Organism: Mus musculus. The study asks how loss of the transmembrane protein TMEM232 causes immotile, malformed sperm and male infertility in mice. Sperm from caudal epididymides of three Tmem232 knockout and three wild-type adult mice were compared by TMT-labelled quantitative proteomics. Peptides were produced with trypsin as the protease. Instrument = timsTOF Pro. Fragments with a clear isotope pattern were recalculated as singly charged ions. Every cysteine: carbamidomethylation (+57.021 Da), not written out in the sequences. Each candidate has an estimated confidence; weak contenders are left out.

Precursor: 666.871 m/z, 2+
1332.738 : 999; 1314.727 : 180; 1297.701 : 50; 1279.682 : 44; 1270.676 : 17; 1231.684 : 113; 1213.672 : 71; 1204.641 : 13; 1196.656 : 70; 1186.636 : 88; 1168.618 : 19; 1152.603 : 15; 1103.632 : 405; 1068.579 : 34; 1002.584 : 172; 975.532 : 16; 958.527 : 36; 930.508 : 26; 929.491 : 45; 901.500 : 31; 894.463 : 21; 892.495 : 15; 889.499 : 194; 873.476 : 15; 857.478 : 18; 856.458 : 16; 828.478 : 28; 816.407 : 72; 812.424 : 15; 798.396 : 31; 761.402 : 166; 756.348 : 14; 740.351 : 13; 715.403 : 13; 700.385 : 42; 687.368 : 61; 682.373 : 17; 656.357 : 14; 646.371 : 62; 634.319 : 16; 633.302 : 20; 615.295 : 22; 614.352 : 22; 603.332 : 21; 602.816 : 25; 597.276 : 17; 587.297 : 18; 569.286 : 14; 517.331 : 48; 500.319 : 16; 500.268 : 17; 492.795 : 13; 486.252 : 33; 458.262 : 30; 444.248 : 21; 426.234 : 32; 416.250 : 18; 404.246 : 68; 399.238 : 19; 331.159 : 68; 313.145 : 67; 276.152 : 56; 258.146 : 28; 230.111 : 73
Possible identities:
#1 TQTLKDELKEK, probability 99%
Modifications: none
Chemical formula: C57H101N15O21
Matched intensity: 76%
From protein: Prostaglandin-H2 D-isomerase (Ptgds, O09114)
Species: Mus musculus
What each peak is: 230.111 [b2], 258.146 [y2-H2O], 276.152 [y2], 313.145 [b3-H2O], 331.159 [b3], 404.246 [y3], 416.250 [a4], 426.234 [b4-H2O], 444.248 [b4], 458.262 [TLKD internal], 486.252 [LKDE internal], 492.795 [y8-H2O²⁺], 500.268 [ELKE internal], 517.331 [y4], 646.371 [y5], 687.368 [b6], 761.402 [y6], 798.396 [b7-H2O], 816.407 [b7], 889.499 [y7], 901.500 [a8], 929.491 [b8], 1002.584 [y8], 1103.632 [y9], 1168.618 [b10-H2O], 1186.636 [b10], 1213.672 [y10-H2O], 1231.684 [y10], 1332.738 [precursor]